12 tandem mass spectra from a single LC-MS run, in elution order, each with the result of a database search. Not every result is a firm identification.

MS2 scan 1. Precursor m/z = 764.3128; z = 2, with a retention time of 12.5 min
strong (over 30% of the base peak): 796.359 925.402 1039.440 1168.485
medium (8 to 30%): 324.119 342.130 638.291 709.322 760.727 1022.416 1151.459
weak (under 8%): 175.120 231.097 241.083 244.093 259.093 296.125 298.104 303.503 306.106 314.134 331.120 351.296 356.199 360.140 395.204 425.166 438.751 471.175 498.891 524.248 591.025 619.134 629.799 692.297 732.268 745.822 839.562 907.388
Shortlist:
* [Formyl]-ETTENESANEGYR | very likely
Mods: formylation on the N-terminus
Cleavages seen: 10 of 12
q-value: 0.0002
Protein: Photosystem II protein D1 (psbA, P07753)
Peak labels: 175.120 -> y1, 231.097 -> a2, 241.083 -> b2-H2O, 244.093 -> internal EN, 259.093 -> b2, 342.130 -> b3-H2O, 360.140 -> b3, 395.204 -> y3, 471.175 -> b4-H2O, 524.248 -> y4, 638.291 -> y5, 692.297 -> y6-NH3, 709.322 -> y6, 732.268 -> b6, 796.359 -> y7, 907.388 -> y8-H2O, 925.402 -> y8, 1022.416 -> y9-NH3, 1039.440 -> y9, 1151.459 -> y10-NH3, 1168.485 -> y10

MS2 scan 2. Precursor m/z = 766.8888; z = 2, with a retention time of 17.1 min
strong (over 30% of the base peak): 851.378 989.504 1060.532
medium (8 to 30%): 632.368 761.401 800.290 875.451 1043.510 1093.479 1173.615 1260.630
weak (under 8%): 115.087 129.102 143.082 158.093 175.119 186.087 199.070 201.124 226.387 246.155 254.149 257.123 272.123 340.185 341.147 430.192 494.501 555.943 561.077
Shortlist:
* AAESLANNETTALAR selected as M+1 | near certain
Mods: none
Cleavages seen: 10 of 14
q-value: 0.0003
Protein: Uncharacterized protein (CHLRE_13g589167v5, A0A2K3D117)
Peak labels: 115.087 -> a2, 143.082 -> b2, 158.093 -> y1-NH3, 175.119 -> y1, 186.087 -> internal AN, 201.124 -> internal SL, 246.155 -> y2, 272.123 -> b3, 341.147 -> b4-H2O, 632.368 -> y6, 761.401 -> y7, 875.451 -> y8, 989.504 -> y9, 1043.510 -> y10-NH3, 1060.532 -> y10, 1173.615 -> y11, 1260.630 -> y12

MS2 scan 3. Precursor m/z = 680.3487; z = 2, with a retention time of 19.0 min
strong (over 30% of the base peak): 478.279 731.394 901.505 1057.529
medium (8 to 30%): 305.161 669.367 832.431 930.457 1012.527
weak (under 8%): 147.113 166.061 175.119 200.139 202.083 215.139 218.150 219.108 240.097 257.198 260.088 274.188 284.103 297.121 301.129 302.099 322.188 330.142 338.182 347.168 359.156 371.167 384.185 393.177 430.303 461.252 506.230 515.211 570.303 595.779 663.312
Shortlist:
* SGGQQGLGEDVLAK selected as M+1 | near certain
Mods: none
Cleavages seen: 7 of 13
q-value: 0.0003
Protein: CR008 protein (CHLRE_03g169900v5, Q84X79)
Peak labels: 147.113 -> y1, 200.139 -> y2-H2O, 202.083 -> b3, 218.150 -> y2, 302.099 -> internal GED, 330.142 -> b4, 371.167 -> internal GGQQ, 430.303 -> y4, 570.303 -> y11-H2O²⁺, 731.394 -> y7, 901.505 -> y9, 1012.527 -> y10-NH3

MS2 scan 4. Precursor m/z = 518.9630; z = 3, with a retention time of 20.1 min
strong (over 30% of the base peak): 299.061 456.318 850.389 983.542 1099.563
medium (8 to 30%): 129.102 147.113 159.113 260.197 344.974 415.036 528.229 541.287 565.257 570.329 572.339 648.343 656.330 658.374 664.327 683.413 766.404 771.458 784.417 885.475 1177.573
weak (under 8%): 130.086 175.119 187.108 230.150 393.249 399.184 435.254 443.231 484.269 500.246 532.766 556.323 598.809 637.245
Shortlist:
* [Formyl]-SVTKKPDLSDPVLK | likely
* SVT[Formyl]KKPDLSDPVLK | long shot
Too few site-determining ions to place the modification firmly.
Protein: Cytochrome b6-f complex subunit 4 (petD, P23230)
Peak labels, assuming the first: 129.102 -> y1-H2O, 130.086 -> y1-NH3, 147.113 -> y1, 187.108 -> a2, 230.150 -> internal TK, 260.197 -> y2, 399.184 -> internal SDPV, 456.318 -> y4, 528.229 -> internal PDLSD, 556.323 -> y10²⁺, 572.339 -> b5, 598.809 -> b11²⁺, 648.343 -> b12²⁺, 658.374 -> y6, 766.404 -> b7-H2O, 771.458 -> y7, 784.417 -> b7, 983.542 -> y9, 1099.563 -> b10

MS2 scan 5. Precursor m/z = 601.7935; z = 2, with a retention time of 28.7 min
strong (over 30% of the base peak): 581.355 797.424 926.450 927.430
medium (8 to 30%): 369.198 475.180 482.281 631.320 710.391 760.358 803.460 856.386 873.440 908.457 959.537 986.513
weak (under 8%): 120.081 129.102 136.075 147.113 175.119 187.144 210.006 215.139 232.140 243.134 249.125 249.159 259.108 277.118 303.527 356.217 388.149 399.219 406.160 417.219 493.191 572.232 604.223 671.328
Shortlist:
* [Formyl]-FTESEVIHGR | very likely
Mods: formylation on the N-terminus
Cleavages seen: 8 of 9
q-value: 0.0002
Peak labels: 120.081 -> imm(F), 175.119 -> y1, 232.140 -> y2, 249.125 -> a2, 259.108 -> b2-H2O, 277.118 -> b2, 369.198 -> y3, 388.149 -> b3-H2O, 399.219 -> y7²⁺, 406.160 -> b3, 475.180 -> b4-H2O, 482.281 -> y4, 493.191 -> b4, 581.355 -> y5, 604.223 -> b5-H2O, 710.391 -> y6, 797.424 -> y7, 908.457 -> y8-H2O

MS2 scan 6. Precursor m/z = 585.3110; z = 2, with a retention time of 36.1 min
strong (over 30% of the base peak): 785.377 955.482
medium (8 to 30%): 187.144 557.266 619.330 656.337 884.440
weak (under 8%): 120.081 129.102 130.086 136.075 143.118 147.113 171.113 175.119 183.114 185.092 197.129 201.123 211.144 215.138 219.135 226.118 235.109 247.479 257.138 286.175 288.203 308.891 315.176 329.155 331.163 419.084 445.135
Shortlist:
* TIAVEVLDN[Ammonia-loss]GR | likely
Peak labels: 143.118 -> internal AV-CO, 171.113 -> internal AV, 175.119 -> y1, 187.144 -> a2, 197.129 -> b2-H2O, 215.138 -> b2, 286.175 -> b3, 329.155 -> y3, 557.266 -> y5, 656.337 -> y6, 785.377 -> y7, 884.440 -> y8, 955.482 -> y9

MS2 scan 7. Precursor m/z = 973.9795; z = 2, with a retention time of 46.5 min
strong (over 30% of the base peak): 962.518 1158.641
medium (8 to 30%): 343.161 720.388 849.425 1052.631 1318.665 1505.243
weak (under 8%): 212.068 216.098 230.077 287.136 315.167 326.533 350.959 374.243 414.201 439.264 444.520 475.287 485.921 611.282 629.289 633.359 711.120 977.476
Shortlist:
* [Formyl]-GSGIANTC[Carbamidomethyl]PVLESGTTNLK | very likely
Mods: formylation on the N-terminus and carbamidomethylation on C8
Cleavages seen: 11 of 18
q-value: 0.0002
Peak labels: 212.068 -> b3-H2O, 216.098 -> internal NT, 230.077 -> b3, 287.136 -> internal ANT, 315.167 -> a4, 343.161 -> b4, 374.243 -> y3, 414.201 -> b5, 475.287 -> y4, 611.282 -> b7-H2O, 629.289 -> b7, 633.359 -> y6, 720.388 -> y7, 849.425 -> y8, 962.518 -> y9, 1158.641 -> y11, 1318.665 -> y12

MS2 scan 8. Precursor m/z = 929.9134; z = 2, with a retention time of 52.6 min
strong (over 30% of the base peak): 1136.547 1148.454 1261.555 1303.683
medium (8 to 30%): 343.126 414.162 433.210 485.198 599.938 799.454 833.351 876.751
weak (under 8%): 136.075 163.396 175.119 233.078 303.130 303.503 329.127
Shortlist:
* [Formyl]-GEQAALIWEGNDENER | long shot
Peak labels: 175.119 -> y1, 343.126 -> b3, 414.162 -> b4, 485.198 -> b5, 833.351 -> y7, 1148.454 -> y9, 1261.555 -> y10

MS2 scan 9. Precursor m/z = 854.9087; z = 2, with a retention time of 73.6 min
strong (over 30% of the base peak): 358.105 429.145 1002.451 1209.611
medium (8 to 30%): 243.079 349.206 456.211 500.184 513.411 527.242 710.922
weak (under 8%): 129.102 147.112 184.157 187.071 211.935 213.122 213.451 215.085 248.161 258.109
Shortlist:
* C[Pyro-carbamidomethyl]VDAADDEIFKLTTK | likely
Peak labels: 129.102 -> y1-H2O, 147.112 -> y1, 215.085 -> a2, 243.079 -> b2, 248.161 -> y2, 258.109 -> internal DAA, 349.206 -> y3, 358.105 -> b3, 429.145 -> b4, 500.184 -> b5

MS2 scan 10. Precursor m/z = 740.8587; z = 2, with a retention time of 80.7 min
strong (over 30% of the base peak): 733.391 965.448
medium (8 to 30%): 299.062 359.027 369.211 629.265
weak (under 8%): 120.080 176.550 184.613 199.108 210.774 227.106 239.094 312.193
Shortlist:
* [Acetyl]-VGLGFPEWYDAGK | toss-up
Peak labels: 120.080 -> imm(F), 199.108 -> b2, 312.193 -> b3, 369.211 -> b4, 965.448 -> y8

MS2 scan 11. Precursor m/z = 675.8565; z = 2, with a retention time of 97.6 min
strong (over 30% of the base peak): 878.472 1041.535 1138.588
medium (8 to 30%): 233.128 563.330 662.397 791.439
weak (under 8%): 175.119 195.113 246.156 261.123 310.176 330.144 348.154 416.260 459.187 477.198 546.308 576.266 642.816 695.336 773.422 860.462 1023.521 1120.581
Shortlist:
* [Formyl]-LAPYSEVFGLAR | very likely
Mods: formylation on the N-terminus
Cleavages seen: 9 of 11
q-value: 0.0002
Protein: Chlorophyll a-b binding protein CP29 (Lhcb4, Q93WD2)
Peak labels: 175.119 -> y1, 195.113 -> b2-H2O, 233.128 -> internal PY-CO, 246.156 -> y2, 261.123 -> internal PY, 310.176 -> b3, 330.144 -> internal PYS-H2O, 348.154 -> internal PYS, 416.260 -> y4, 477.198 -> internal PYSE, 546.308 -> y5-NH3, 563.330 -> y5, 576.266 -> internal PYSEV, 662.397 -> y6, 773.422 -> y7-H2O, 791.439 -> y7, 860.462 -> y8-H2O, 878.472 -> y8, 1023.521 -> y9-H2O, 1041.535 -> y9, 1120.581 -> y10-H2O, 1138.588 -> y10

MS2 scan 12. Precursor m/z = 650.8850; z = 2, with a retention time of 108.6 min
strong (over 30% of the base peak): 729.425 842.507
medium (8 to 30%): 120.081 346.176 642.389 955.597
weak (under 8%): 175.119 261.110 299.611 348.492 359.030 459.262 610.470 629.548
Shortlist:
* [Formyl]-GLFIISPTGVLR | long shot
Peak labels: 120.081 -> imm(F), 175.119 -> y1, 346.176 -> b3, 459.262 -> b4, 642.389 -> y6, 729.425 -> y7, 842.507 -> y8, 955.597 -> y9

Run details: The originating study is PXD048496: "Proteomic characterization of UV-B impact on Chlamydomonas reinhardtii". organism=Chlamydomonas reinhardtii. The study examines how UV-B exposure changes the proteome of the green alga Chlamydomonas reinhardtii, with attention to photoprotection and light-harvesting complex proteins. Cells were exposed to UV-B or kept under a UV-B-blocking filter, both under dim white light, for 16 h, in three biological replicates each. Sample details: material: cells, membrane-enriched pellet; treatment: control (UV-B blocked); time: 16 h; medium: High Salt Medium. Digestion of the proteins employed trypsin. Acquisition instrument: Q Exactive HF.